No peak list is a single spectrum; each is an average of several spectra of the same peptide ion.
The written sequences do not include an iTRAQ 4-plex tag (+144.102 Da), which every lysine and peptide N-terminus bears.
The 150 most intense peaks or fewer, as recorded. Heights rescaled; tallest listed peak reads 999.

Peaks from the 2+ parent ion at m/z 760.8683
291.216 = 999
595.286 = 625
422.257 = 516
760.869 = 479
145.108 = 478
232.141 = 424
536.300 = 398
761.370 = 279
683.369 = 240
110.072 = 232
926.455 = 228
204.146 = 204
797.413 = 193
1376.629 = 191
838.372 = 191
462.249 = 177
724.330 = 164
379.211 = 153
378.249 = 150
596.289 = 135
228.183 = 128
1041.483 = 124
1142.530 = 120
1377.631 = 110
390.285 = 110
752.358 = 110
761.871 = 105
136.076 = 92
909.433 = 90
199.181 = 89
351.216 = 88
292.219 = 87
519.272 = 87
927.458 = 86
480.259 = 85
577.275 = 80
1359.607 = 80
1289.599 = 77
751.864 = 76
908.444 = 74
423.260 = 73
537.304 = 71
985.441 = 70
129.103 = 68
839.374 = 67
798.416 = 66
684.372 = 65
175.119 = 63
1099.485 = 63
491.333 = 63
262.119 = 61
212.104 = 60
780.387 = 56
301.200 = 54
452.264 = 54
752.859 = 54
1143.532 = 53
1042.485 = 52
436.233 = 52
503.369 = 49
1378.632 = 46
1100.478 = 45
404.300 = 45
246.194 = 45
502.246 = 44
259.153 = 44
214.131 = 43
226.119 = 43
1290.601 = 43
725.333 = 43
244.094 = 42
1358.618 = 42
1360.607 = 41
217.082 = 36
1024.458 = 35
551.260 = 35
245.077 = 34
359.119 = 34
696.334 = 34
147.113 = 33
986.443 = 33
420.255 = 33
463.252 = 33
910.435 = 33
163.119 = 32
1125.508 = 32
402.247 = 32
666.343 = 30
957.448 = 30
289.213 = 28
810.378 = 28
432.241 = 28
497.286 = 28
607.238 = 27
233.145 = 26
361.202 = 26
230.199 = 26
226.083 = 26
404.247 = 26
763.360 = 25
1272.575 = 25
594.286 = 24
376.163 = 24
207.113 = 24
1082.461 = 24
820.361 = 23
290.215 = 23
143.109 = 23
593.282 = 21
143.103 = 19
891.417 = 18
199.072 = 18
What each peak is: 291.22 y1 +K; 422.26 y2 +M; 536.30 y3 +N; 683.37 y4 +F; 797.41 y5 +N; 926.46 y6 +E; 1041.48 y7 +D; 1142.53 y8 +T; 1289.60 y9 +F; 232.14 b1 +S; 379.21 b2 +F; 480.26 b3 +T; 595.29 b4 +D; 724.33 b5 +E; 838.37 b6 +N; 985.44 b7 +F; 1099.49 b8 +N; 404.25 y2-H2O; 519.27 y3-NH3; 666.34 y4-NH3; 780.39 y5-NH3; 908.44 y6-H2O; 909.43 y6-NH3; 1024.46 y7-NH3; 1125.51 y8-NH3; 1272.58 y9-NH3; 361.20 b2-H2O; 462.25 b3-H2O; 577.28 b4-H2O; 820.36 b6-H2O; 1082.46 b8-NH3; 204.15 a1; 351.22 a2; 452.26 a3; 696.33 a5; 810.38 a6; 957.45 a7; 751.86 parent-H2O²⁺; 752.36 parent-NH3²⁺; 760.87 parent²⁺; 199.07 internal TD-H2O; 217.08 internal TD; 226.08 internal EN-H2O; 244.09 internal EN; 245.08 internal DE; 262.12 internal NF; 359.12 internal DEN; 376.16 internal NFN; 145.11 tag ion; 233.15 b1 13C; 292.22 y1 13C; 423.26 y2 13C; 463.25 b3-H2O 13C; 537.30 y3 13C; 596.29 b4 13C; 684.37 y4 13C; 725.33 b5 13C; 752.86 parent-NH3²⁺ 13C; 761.37 parent²⁺ 13C; 761.87 parent²⁺ 13C2; 798.42 y5 13C; 839.37 b6 13C; 910.44 y6-NH3 13C; 927.46 y6 13C; 986.44 b7 13C; 1042.49 y7 13C; 1100.48 b8 13C; 1143.53 y8 13C; 1290.60 y9 13C
Assignment: SFTDENFNMK
Confidence: 99%
Mods: only the fixed ones
Theoretical neutral mass: 1519.7221 Da
Share of listed intensity explained: 78%
Bonds covered: 9 of 9
Residues the ladder does not order: none

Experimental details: organism=Plasmodium falciparum. Fragmentation method: HCD.